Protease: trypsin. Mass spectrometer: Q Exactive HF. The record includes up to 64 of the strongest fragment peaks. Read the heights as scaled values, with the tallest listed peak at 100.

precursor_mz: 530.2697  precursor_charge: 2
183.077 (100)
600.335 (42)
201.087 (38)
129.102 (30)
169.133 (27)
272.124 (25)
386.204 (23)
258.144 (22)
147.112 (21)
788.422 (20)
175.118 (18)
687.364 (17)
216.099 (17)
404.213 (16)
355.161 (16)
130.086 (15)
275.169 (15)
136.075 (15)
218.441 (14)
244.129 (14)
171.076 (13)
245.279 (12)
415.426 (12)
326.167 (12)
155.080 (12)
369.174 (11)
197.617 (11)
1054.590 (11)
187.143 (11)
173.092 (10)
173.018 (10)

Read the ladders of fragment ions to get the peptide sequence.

From precursor m/z 530.2697 and charge 2+, the neutral mass comes to 1058.525 Da.

y ladder, starting at 19.018 for water plus a proton, read from the C-terminus:
y1 147.112: +128.094 = K
y2 275.169: +128.057 = Q
y3 404.213: +129.044 = E
y5 600.335: +196.122 = possibly P + V
y6 687.364: +87.029 = S
y7 788.422: +101.058 = T
End of the y ladder to MH+: 271.11 = possibly D + R

b ladder from the N-terminus, baseline proton = 1.007:
b2 201.087: +200.080 = possibly A + E
b3 272.124: +71.037 = A

Reading, N- to C-terminus: {200.080}ATS{196.122}EQK (unresolved stretches are given as masses).

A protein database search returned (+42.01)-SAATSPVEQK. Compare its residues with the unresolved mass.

200.080 Da is (+42.01)-SA, whose residues add up to 200.080.
196.122 Da is PV, whose residues add up to 196.121.
Its calculated mass is 1058.524 Da, and the precursor gives 1058.525.

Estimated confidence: 99%
Assignments:
129.10: y_1-H2O+
130.09: y_1-NH3+
147.11: y_1+
173.09: a_2+
183.08: b_2-H2O+
201.09: b_2+
244.13: a_3+
258.14: y_2-NH3+
272.12: b_3+
275.17: y_2+
355.16: b_4-H2O+
386.20: y_3-H2O+
404.21: y_3+
600.34: y_5+
687.36: y_6+
788.42: y_7+